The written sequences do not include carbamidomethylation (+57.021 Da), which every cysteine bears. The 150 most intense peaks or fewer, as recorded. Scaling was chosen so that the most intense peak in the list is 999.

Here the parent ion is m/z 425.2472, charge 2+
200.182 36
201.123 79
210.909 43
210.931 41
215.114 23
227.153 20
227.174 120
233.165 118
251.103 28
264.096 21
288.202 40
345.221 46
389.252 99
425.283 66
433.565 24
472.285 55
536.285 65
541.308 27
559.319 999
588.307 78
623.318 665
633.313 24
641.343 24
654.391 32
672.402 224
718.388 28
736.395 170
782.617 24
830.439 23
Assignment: LLSM(+15.99)TIR
Probability: 99%
Runners-up: none found
Molecular formula: C36H68N10O11S
Precursor error: +1.0 ppm
Cleavages seen: 5 of 6
Fragment annotation: y2 +IR 288.202, y3 +T 389.252, y4 +M(+15.99) 536.285, y5 +S 623.318, y6 +L 736.395, b2 +LL 227.174, y4-CH4SO 472.285, y5-CH4SO 559.319, y6-CH4SO 672.402, y6-H2O 718.388

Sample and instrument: Species listed for the study: Synechococcus sp. and Picosynechococcus sp. PCC 7002. Sample details: strain: PCC 7002; material: cells; medium: A+ medium, 37 °C, continuous light; treatment: biotin-phenol 2.5 mM 30 min then H2O2 10 mM 1 min (APEX2 labelling); extract: streptavidin enrichment of biotinylated proteins, on-bead trypsin digest. The protease used was trypsin. Measurements were performed with Q Exactive HF-X as the instrument. Peaks come from MaxQuant's processed lists, in which most multiply charged fragments are given as 1+.